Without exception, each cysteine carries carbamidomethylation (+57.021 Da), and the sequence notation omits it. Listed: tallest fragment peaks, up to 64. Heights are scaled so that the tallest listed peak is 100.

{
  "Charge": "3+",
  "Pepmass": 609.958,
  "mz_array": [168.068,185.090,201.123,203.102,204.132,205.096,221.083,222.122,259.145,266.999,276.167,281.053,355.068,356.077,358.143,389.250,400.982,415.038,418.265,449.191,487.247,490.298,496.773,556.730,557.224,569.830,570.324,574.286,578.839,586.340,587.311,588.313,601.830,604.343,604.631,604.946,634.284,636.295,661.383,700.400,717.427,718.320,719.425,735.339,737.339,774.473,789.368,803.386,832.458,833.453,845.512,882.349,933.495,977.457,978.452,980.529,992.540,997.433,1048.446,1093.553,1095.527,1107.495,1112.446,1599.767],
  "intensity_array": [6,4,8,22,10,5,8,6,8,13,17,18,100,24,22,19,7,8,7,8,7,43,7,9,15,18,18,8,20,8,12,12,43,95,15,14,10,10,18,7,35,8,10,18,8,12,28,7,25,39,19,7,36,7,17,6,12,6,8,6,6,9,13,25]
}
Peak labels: 276.167 (y2 +TR), 389.250 (y3 +L), 490.298 (y4 +T), 604.343 (y5 +N), 717.427 (y6 +I), 832.458 (y7 +D), 933.495 (y8 +T), 487.247 (b4), 634.284 (b5 +M(ox)), 735.339 (b6 +T), 259.145 (y2-NH3), 586.340 (y5-H2O), 587.311 (y5-NH3), 700.400 (y6-NH3), 718.320 (b6-NH3), 203.102 (a2)
Best match: TEKQM(ox)TCTDINTLTR, secure
Modifications: oxidation on M5
Elemental formula: C72H126N22O29S2
Calculated mass: 1826.8502 Da
Cleavages seen: 10 of 14
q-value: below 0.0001

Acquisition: Species of origin: Sus scrofa domesticus. Recorded for this sample: material: spermatozoa. The protein sample was treated with trypsin for digestion. Instrument used: TripleTOF 5600.